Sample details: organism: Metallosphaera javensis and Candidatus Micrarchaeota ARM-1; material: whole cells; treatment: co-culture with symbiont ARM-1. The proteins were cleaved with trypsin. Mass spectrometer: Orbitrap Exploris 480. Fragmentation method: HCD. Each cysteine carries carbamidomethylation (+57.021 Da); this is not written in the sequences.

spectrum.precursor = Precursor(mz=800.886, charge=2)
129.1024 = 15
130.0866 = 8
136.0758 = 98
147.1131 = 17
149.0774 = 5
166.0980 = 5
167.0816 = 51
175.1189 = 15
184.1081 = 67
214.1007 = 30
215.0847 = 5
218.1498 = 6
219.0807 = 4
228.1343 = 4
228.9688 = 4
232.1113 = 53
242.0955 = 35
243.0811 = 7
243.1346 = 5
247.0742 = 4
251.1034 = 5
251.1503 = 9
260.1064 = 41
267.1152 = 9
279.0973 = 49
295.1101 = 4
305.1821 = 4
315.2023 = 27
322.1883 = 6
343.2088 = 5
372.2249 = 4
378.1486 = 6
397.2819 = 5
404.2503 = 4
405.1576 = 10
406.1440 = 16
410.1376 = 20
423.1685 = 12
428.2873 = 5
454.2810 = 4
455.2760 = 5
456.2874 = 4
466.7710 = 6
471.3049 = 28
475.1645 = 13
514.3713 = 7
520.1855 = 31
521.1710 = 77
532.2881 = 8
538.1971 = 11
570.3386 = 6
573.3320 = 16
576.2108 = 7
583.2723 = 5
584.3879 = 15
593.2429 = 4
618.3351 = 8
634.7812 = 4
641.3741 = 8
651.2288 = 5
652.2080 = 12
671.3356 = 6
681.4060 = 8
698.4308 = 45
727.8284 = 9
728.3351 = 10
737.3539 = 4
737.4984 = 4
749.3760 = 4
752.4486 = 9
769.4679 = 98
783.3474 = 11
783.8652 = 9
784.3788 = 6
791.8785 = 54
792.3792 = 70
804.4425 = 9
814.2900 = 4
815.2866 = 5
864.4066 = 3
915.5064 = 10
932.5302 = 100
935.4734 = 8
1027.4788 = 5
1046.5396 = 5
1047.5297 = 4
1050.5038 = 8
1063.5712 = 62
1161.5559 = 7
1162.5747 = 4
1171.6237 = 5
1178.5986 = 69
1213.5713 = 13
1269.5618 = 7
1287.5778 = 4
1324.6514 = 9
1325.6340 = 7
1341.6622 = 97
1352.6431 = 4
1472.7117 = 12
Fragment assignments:
y1 147.1131
y2 218.1498
y3 315.2023
y4 471.3049
y5 584.3879
y6 698.4308
y7 769.4679
y8 932.5302
y8(2+) 466.7710
y9 1063.5712
y9(2+) 532.2881
y10 1178.5986
y11 1341.6622
y11(2+) 671.3356
y12 1472.7117
b2 260.1064
b3 423.1685
b4 538.1971
b12(2+) 727.8284
y1-H2O 129.1024
y1-NH3 130.0866
y4-NH3 454.2810
y6-NH3 681.4060
y7-NH3 752.4486
y8-NH3 915.5064
y9-NH3 1046.5396
y12-NH3(2+) 728.3351
b2-H2O 242.0955
b2-NH3 243.0811
b3-H2O 405.1576
b3-NH3 406.1440
b4-H2O 520.1855
b4-NH3 521.1710
b5-H2O 651.2288
b5-NH3 652.2080
b6-H2O 814.2900
b10-H2O(2+) 634.7812
a2 232.1113
p-H2O(2+) 791.8785
int DM-CO 219.0807
int NL 228.1343
int DM 247.0742
int YD-CO 251.1034
int MY-CO 267.1152
int YD 279.0973
int MY 295.1101
int MYD 410.1376
int ANLR 455.2760
Imm-Y 136.0758
p-H2O(2+)+i 792.3792
Proposed peptide: QMYDMYANLRPAK
Estimated probability: 80%
Runners-up: QMYDMYANIRPAK, 15%
Observed mass: 1599.757 Da